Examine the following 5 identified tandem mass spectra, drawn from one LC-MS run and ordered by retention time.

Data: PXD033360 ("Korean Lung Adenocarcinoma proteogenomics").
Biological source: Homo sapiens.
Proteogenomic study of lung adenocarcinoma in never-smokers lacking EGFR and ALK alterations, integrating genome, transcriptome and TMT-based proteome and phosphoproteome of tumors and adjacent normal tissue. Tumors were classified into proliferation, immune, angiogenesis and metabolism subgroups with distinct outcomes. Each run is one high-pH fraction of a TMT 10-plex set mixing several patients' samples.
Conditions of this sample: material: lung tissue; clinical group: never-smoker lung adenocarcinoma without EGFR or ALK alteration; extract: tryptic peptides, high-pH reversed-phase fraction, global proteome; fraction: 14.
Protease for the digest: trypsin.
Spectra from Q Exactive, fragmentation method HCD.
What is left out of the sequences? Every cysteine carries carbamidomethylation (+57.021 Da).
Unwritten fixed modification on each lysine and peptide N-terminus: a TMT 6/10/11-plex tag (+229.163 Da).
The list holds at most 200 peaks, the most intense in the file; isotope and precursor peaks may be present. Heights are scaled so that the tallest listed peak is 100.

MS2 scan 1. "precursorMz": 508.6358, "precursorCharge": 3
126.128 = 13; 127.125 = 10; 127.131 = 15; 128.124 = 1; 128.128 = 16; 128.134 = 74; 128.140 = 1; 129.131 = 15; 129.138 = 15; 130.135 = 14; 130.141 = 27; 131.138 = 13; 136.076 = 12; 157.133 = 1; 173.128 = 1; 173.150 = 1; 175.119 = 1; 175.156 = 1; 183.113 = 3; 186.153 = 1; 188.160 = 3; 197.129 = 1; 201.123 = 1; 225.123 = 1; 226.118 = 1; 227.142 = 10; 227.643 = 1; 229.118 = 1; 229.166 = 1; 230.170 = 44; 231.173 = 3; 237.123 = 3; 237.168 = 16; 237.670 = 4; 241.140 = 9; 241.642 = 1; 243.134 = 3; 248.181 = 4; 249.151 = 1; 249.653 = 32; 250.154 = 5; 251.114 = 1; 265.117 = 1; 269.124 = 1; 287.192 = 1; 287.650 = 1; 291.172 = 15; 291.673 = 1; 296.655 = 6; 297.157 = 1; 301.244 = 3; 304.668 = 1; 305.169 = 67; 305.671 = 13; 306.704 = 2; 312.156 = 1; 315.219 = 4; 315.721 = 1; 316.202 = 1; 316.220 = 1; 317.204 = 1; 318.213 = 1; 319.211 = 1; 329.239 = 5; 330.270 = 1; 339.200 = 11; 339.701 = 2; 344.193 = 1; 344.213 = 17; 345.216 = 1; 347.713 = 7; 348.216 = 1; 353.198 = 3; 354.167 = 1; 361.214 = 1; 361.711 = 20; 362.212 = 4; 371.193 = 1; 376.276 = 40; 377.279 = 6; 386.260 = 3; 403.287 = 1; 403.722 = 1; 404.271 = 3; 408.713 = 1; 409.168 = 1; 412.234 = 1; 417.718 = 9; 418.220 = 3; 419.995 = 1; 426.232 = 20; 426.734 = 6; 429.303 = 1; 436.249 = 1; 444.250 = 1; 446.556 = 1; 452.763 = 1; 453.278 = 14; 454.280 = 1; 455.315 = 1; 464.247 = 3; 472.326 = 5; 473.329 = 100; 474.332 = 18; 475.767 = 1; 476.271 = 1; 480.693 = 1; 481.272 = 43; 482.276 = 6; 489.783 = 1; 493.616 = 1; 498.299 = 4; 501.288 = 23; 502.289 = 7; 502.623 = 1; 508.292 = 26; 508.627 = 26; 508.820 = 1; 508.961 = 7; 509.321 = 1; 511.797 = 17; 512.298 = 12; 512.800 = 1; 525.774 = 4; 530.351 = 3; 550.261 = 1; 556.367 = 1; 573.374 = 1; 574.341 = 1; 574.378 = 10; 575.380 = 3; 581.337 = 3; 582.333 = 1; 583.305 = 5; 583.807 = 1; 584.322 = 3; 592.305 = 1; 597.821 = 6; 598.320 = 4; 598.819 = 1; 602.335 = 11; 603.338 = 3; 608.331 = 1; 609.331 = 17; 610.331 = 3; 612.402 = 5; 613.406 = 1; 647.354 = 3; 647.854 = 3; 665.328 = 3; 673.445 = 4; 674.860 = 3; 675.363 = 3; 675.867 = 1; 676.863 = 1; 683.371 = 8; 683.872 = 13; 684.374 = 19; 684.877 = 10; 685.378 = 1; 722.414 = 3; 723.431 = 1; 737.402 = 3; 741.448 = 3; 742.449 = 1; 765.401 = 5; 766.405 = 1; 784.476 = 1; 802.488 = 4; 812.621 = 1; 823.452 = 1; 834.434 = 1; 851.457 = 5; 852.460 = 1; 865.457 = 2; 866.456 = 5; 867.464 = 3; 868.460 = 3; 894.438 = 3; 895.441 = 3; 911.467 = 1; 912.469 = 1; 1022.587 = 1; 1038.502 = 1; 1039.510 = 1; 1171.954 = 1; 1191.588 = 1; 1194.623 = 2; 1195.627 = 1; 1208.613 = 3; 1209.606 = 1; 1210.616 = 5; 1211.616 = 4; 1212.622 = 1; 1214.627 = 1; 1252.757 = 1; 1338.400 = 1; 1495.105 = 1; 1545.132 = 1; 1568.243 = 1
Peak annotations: 376.28 y1 | 473.33 y2 | 237.17 y2++ | 574.38 y3 | 673.45 y4 | 802.49 y5 | 344.21 b1 | 481.27 b2 | 241.14 b2++ | 609.33 b3 | 305.17 b3++ | 722.41 b4 | 361.71 b4++ | 851.46 b5 | 426.23 b5++ | 475.77 b6++ | 455.32 y2-H2O | 556.37 y3-H2O | 784.48 y5-H2O | 582.33 y8-NH3++ | 464.25 b2-NH3 | 592.31 b3-NH3 | 296.66 b3-NH3++ | 353.20 b4-NH3++ | 834.43 b5-NH3 | 417.72 b5-NH3++ | 453.28 a2 | 581.34 a3 | 173.13 internal VT-CO | 183.11 internal VT-H2O | 201.12 internal VT | 225.12 internal LE-H2O | 229.12 internal EV | 243.13 internal LE | 371.19 internal QLE | 230.17 tag ion | 126.13 reporter ion | 127.13 reporter ion | 127.13 reporter ion | 128.12 reporter ion | 128.13 reporter ion | 128.13 reporter ion | 128.14 reporter ion | 129.13 reporter ion | 129.14 reporter ion | 130.14 reporter ion | 130.14 reporter ion | 131.14 reporter ion | 231.17 tag ion M+1 | 237.67 y2++ M+1 | 241.64 b2++ M+1 | 297.16 b3-NH3++ M+1 | 305.67 b3++ M+1 | 345.22 b1 M+1 | 362.21 b4++ M+1 | 377.28 y1 M+1 | 418.22 b5-NH3++ M+1 | 426.73 b5++ M+1 | 454.28 a2 M+1 | 474.33 y2 M+1 | 476.27 b6++ M+1 | 482.28 b2 M+1 | 575.38 y3 M+1 | 610.33 b3 M+1 | 852.46 b5 M+1
Potential peptides:
* NHQLEVTPK | confident, 99%
Protein match: Serine/threonine-protein kinase TAO3 (TAOK3, Q9H2K8); Species: Homo sapiens
Another precursor seems to contribute: VGDTYERPK, charge 3, m/z 508.29; its peaks: 386.26 b2 | 501.29 b3 | 602.34 b4 | 765.40 b5 | 894.44 b6 | 1022.59 y6

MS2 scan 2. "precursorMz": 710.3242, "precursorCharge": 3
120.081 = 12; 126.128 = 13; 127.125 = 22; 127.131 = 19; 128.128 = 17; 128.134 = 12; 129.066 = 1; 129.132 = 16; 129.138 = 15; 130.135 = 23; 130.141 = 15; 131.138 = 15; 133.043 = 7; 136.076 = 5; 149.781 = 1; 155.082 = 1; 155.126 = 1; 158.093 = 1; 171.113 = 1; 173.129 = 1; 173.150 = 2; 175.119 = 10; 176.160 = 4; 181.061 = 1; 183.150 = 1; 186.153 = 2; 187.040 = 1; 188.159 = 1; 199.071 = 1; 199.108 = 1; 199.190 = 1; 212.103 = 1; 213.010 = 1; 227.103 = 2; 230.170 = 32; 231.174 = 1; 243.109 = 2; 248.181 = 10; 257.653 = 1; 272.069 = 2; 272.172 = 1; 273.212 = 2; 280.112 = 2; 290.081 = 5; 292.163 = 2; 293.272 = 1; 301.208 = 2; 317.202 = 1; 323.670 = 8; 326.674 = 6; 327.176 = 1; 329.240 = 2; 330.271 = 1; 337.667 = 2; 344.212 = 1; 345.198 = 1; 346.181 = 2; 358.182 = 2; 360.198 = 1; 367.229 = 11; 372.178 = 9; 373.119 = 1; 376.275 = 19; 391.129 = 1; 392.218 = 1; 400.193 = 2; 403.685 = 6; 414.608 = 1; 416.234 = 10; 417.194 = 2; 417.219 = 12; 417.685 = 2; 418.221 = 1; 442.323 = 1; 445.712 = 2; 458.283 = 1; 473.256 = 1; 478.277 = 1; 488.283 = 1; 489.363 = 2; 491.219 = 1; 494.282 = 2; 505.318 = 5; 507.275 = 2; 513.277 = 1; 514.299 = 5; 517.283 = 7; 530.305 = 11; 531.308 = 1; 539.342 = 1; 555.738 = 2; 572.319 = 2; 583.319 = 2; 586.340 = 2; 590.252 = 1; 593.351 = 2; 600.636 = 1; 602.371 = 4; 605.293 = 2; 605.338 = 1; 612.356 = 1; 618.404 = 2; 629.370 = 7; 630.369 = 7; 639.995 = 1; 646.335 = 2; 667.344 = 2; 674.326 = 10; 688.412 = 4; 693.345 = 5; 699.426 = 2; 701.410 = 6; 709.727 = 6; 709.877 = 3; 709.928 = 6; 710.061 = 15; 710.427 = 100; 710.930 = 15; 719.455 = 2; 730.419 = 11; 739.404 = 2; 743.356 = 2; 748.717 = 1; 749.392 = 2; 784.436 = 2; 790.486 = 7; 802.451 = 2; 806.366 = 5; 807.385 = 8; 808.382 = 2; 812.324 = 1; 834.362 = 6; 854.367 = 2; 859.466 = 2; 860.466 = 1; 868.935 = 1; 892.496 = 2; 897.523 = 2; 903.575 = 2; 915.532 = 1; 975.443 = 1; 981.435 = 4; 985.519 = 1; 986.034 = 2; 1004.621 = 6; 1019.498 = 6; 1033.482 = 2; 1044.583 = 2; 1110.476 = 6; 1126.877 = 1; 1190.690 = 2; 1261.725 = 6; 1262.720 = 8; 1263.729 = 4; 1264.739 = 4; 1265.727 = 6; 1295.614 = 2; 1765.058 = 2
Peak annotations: 175.12 y1 | 360.20 y3 | 417.22 y4 | 530.31 y5 | 629.37 y6 | 730.42 y7 | 859.47 y8 | 1019.50 y9 | 1295.61 y11 | 367.23 b1 | 514.30 b2 | 257.65 b2++ | 674.33 b3 | 337.67 b3++ | 834.36 b4 | 417.69 b4++ | 981.44 b5 | 491.22 b5++ | 1110.48 b6 | 555.74 b6++ | 158.09 y1-NH3 | 400.19 y4-NH3 | 513.28 y5-NH3 | 612.36 y6-NH3 | 646.34 a3 | 806.37 a4 | 243.11 internal GGQ | 373.12 internal CET-H2O | 391.13 internal CET | 120.08 imm F | 133.04 imm C(cam) | 230.17 tag ion | 126.13 reporter ion | 127.13 reporter ion | 127.13 reporter ion | 128.13 reporter ion | 128.13 reporter ion | 129.13 reporter ion | 129.14 reporter ion | 130.14 reporter ion | 130.14 reporter ion | 131.14 reporter ion | 231.17 tag ion M+1 | 418.22 y4 M+1 | 531.31 y5 M+1 | 860.47 y8 M+1
Potential peptides:
* HFCCFECETVLGGQR | confident, 99%
Protein match: Prickle-like protein 2 (PRICKLE2, Q7Z3G6); Species: Homo sapiens
Another precursor seems to contribute: ADTIATIEK, charge 2, m/z 710.43; its peaks: 376.28 y1 | 416.23 b2 | 505.32 y2 | 517.28 b3 | 618.40 y3 | 630.37 b4 | 719.46 y4 | 790.49 y5 | 802.45 b6 | 903.58 y6 | 915.53 b7 | 1004.62 y7 | 1044.58 b8

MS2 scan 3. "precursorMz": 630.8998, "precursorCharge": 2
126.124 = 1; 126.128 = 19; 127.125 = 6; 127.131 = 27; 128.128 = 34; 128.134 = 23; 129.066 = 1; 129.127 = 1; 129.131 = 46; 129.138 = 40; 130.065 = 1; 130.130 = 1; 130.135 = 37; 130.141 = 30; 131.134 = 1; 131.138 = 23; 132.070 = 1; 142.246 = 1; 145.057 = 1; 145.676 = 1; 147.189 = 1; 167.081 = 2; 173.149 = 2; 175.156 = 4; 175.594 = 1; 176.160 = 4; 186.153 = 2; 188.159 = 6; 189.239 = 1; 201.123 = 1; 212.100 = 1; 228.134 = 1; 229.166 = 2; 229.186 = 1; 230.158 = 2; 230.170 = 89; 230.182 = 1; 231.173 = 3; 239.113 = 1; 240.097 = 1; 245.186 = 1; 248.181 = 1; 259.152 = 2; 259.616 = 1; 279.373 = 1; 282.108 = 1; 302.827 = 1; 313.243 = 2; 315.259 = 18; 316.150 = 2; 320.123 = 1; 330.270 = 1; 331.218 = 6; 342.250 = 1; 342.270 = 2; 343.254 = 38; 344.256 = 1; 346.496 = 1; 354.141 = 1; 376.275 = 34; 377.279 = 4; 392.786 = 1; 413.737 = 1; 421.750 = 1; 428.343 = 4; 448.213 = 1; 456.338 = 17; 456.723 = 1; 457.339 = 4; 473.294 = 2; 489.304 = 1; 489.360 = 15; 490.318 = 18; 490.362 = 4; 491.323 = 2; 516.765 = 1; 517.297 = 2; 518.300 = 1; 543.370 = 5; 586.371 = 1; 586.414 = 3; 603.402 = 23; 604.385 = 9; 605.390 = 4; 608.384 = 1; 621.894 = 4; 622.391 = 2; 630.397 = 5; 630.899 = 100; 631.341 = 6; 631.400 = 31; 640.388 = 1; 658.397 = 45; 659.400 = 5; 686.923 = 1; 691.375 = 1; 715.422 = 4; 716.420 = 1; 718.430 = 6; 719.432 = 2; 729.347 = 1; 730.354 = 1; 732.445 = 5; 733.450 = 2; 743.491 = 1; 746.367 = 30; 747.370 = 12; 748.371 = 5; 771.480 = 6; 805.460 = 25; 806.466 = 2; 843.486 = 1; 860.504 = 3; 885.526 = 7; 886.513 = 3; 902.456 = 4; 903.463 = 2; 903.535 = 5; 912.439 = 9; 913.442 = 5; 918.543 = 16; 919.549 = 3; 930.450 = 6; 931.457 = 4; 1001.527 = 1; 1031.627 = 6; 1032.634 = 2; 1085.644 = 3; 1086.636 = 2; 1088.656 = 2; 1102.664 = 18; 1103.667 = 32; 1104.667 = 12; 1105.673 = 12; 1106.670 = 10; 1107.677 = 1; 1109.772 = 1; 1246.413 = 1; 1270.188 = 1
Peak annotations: 376.28 y1 | 490.32 y2 | 603.40 y3 | 718.43 y4 | 805.46 y5 | 918.54 y6 | 343.25 b1 | 456.34 b2 | 543.37 b3 | 658.40 b4 | 771.48 b5 | 885.53 b6 | 473.29 y2-NH3 | 586.37 y3-NH3 | 640.39 b4-H2O | 315.26 a1 | 428.34 a2 | 743.49 a5 | 621.89 p-H2O++ | 630.90 p++ | 201.12 internal IS | 228.13 internal IN | 316.15 internal ISD | 230.17 tag ion | 126.12 reporter ion | 126.13 reporter ion | 127.13 reporter ion | 127.13 reporter ion | 128.13 reporter ion | 128.13 reporter ion | 129.13 reporter ion | 129.13 reporter ion | 129.14 reporter ion | 130.13 reporter ion | 130.14 reporter ion | 130.14 reporter ion | 131.13 reporter ion | 131.14 reporter ion | 231.17 tag ion M+1 | 344.26 b1 M+1 | 377.28 y1 M+1 | 457.34 b2 M+1 | 491.32 y2 M+1 | 622.39 p-H2O++ M+1 | 631.40 p++ M+1 | 659.40 b4 M+1 | 719.43 y4 M+1 | 806.47 y5 M+1 | 919.55 y6 M+1
Potential peptides:
* LISDINK | confident, 99%

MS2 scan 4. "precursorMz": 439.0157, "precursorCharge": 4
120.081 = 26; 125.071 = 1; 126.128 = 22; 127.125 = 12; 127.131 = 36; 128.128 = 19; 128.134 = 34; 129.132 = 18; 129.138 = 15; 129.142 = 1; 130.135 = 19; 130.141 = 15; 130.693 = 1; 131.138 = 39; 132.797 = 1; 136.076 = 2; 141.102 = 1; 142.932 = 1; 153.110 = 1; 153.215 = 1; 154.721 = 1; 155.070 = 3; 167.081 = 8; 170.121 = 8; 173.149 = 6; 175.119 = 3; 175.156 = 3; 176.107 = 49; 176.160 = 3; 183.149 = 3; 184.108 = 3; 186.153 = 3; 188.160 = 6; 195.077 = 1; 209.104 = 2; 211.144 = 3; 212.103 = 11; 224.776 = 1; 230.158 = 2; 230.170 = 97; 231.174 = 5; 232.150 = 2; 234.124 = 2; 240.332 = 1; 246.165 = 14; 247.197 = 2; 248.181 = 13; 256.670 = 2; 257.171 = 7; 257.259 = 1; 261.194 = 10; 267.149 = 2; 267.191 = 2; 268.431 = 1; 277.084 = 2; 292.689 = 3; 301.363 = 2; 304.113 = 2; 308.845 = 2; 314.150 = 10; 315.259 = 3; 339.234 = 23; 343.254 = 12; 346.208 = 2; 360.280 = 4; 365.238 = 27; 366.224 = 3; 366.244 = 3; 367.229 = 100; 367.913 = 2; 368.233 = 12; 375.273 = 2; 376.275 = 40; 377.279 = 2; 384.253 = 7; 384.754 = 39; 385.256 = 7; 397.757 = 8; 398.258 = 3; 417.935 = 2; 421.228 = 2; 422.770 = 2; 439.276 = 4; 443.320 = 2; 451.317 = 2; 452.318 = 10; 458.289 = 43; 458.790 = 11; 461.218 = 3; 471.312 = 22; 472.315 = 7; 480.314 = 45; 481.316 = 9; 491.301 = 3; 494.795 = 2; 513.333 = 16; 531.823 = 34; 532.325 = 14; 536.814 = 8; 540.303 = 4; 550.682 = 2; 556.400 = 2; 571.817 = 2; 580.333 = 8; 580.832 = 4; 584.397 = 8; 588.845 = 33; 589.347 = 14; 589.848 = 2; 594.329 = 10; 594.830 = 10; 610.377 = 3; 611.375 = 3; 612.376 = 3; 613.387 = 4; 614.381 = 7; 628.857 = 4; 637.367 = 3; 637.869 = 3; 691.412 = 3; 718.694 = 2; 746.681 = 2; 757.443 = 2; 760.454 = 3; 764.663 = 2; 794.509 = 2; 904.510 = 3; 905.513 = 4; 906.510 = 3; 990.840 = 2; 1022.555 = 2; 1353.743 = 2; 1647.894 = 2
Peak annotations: 376.28 y1 | 513.33 y2 | 257.17 y2++ | 292.69 y3++ | 794.51 y5 | 397.76 y5++ | 343.25 b1 | 471.31 b2 | 584.40 b3 | 315.26 a1 | 443.32 a2 | 556.40 a3 | 230.17 tag ion | 126.13 reporter ion | 127.13 reporter ion | 127.13 reporter ion | 128.13 reporter ion | 128.13 reporter ion | 129.13 reporter ion | 129.14 reporter ion | 129.14 reporter ion | 130.14 reporter ion | 130.14 reporter ion | 131.14 reporter ion | 231.17 tag ion M+1 | 377.28 y1 M+1 | 398.26 y5++ M+1 | 472.32 b2 M+1
Potential peptides:
* LQIVEM[+15.9949]PLAHK | fairly confident, 90%
Protein match: Serpin H1 (SERPINH1, P50454); Species: Homo sapiens

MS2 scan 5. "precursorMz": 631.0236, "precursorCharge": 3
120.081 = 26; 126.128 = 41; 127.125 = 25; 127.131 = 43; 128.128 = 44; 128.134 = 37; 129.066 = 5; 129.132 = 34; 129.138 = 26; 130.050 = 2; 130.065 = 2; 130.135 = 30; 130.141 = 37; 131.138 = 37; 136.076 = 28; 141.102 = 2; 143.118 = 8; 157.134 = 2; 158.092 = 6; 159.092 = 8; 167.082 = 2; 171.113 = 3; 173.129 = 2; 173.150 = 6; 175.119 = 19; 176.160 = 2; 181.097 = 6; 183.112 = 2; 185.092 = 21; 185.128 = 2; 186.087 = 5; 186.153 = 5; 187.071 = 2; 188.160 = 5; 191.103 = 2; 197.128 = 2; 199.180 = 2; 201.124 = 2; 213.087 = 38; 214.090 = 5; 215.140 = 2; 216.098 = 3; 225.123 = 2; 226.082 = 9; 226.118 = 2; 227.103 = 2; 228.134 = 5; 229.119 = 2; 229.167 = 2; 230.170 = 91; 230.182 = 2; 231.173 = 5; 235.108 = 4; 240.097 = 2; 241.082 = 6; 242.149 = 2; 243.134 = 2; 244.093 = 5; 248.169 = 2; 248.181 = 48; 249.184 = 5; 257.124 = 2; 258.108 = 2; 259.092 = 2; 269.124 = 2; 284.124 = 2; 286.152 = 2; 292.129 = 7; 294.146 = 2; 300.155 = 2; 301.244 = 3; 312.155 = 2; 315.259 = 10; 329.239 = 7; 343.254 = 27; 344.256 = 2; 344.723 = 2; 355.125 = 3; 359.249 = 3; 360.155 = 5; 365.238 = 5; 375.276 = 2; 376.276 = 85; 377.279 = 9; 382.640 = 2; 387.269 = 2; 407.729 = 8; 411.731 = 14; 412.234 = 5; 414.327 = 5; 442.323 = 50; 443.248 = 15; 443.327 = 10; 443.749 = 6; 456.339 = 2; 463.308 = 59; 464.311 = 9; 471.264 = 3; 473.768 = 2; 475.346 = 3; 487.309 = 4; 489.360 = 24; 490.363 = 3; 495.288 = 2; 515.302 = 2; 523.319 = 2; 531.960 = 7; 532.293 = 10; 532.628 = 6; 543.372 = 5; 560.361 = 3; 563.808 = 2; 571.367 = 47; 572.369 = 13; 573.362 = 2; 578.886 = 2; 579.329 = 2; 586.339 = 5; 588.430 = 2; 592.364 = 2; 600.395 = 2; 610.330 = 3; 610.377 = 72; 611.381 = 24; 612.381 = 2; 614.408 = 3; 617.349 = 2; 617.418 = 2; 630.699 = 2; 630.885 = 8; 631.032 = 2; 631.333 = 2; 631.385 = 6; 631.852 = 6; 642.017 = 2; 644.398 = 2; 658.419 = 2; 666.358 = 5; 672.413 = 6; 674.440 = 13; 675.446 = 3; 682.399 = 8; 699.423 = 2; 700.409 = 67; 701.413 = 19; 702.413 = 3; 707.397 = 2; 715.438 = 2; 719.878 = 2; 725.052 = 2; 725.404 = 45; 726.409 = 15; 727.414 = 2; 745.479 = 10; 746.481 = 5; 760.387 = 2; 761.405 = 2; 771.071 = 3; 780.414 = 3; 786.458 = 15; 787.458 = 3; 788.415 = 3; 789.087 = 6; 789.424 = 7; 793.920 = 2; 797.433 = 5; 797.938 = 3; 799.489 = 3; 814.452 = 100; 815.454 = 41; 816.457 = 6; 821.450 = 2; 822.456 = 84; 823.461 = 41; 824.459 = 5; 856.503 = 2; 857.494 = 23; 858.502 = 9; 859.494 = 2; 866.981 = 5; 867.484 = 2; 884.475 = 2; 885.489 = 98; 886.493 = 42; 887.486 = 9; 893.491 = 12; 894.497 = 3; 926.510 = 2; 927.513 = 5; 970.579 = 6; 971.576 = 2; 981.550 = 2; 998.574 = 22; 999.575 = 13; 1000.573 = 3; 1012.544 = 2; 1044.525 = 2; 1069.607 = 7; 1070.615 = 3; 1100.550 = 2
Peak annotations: 376.28 y1 | 463.31 y2 | 610.38 y3 | 725.40 y4 | 822.46 y5 | 411.73 y5++ | 893.49 y6 | 343.25 b1 | 442.32 b2 | 571.37 b3 | 700.41 b4 | 814.45 b5 | 885.49 b6 | 998.57 b7 | 1069.61 b8 | 359.25 y1-NH3 | 592.36 y3-H2O | 707.40 y4-H2O | 682.40 b4-H2O | 981.55 b7-NH3 | 315.26 a1 | 414.33 a2 | 543.37 a3 | 672.41 a4 | 786.46 a5 | 857.49 a6 | 970.58 a7 | 157.13 internal AL-CO | 158.09 internal NA-CO | 185.09 internal PD-CO | 185.13 internal AL | 186.09 internal NA | 201.12 internal VE-CO | 213.09 internal PD | 216.10 internal EN-CO | 226.08 internal EN-H2O | 229.12 internal VE | 235.11 internal FS | 241.08 internal EE-H2O | 244.09 internal EN | 259.09 internal EE | 284.12 internal APD | 360.16 internal PDF | 120.08 imm F | 230.17 tag ion | 126.13 reporter ion | 127.13 reporter ion | 127.13 reporter ion | 128.13 reporter ion | 128.13 reporter ion | 129.13 reporter ion | 129.14 reporter ion | 130.14 reporter ion | 130.14 reporter ion | 131.14 reporter ion | 214.09 internal PD M+1 | 231.17 tag ion M+1 | 344.26 b1 M+1 | 377.28 y1 M+1 | 412.23 y5++ M+1 | 443.33 b2 M+1 | 464.31 y2 M+1 | 572.37 b3 M+1 | 611.38 y3 M+1 | 612.38 y3 M+2 | 701.41 b4 M+1 | 702.41 b4 M+2 | 726.41 y4 M+1 | 727.41 y4 M+2 | 787.46 a5 M+1 | 815.45 b5 M+1 | 816.46 b5 M+2 | 823.46 y5 M+1 | 824.46 y5 M+2 | 858.50 a6 M+1 | 886.49 b6 M+1 | 894.50 y6 M+1 | 971.58 a7 M+1 | 999.58 b7 M+1 | 1000.57 b7 M+2 | 1070.62 b8 M+1
Potential peptides:
* LVEENALAPDFSK | confident, 99%
Protein match: Multimerin-1 (MMRN1, Q13201); Species: Homo sapiens